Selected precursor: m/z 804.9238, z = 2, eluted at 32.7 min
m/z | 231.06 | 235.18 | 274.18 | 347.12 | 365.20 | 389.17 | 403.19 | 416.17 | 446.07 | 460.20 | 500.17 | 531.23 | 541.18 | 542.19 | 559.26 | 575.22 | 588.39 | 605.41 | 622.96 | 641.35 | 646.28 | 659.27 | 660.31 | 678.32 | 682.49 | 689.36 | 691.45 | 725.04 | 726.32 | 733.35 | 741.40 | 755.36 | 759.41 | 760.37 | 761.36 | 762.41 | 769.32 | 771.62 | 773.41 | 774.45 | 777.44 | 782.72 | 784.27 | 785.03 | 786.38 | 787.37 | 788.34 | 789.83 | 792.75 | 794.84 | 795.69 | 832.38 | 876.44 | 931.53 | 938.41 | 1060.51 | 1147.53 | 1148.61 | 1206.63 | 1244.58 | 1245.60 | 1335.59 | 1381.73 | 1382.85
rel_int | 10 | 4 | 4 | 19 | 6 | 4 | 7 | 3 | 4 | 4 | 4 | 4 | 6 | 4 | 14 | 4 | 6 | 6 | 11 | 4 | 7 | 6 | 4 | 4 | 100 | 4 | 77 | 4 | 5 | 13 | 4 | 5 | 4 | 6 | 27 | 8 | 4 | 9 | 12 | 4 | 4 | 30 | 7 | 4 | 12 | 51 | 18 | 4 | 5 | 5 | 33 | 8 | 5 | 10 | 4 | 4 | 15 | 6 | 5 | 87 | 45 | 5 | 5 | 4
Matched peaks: y2 at 274.18, y3 at 403.19, y5 at 575.22, y6 at 646.28, y7 at 733.35, y8 at 832.38, y9 at 931.53, y10 at 1060.51, y11 at 1147.53, y12 at 1244.58, y12^2 at 622.96, y13 at 1381.73, y13^2 at 691.45, y14^2 at 755.36, b3 at 365.20, b6 at 678.32, b7 at 777.44, b8 at 876.44, b12 at 1206.63, b13 at 1335.59, y4-H2O at 500.17, y13-H2O^2 at 682.49, b3-H2O at 347.12, b5-H2O at 531.23, b7-H2O at 759.41, b7-NH3 at 760.37, parent-H2O^2 at 795.69, y11 iso1 at 1148.61, y12 iso1 at 1245.60, y13 iso1 at 1382.85
Candidate: VKHPSEVVSAGDEVR, confident
Mods: none | Precursor error: +3.9 ppm | Intensity explained: 63% | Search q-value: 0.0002 | Species: Acidithiobacillus caldus

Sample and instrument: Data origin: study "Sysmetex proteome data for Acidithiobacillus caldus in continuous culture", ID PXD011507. Sample: Acidithiobacillus caldus. Reference proteome of the acidophilic sulfur-oxidising bacterium Acidithiobacillus caldus grown axenically in continuous culture, part of a biomining project studying planktonic and biofilm cells of single and mixed acidophile cultures on chalcopyrite. Sample details: strain: DSM 8584; genome: GCF_000175575.2; setting: axenic continuous culture, 38 °C; medium: Mackintosh basal salt medium with 5 mM potassium tetrathionate, pH 2.0. Proteins were digested with trypsin. Mass spectrometer: LTQ Orbitrap Elite. Fragmentation method: CID. Low-resolution MS/MS; allow 0.5 m/z on fragment masses.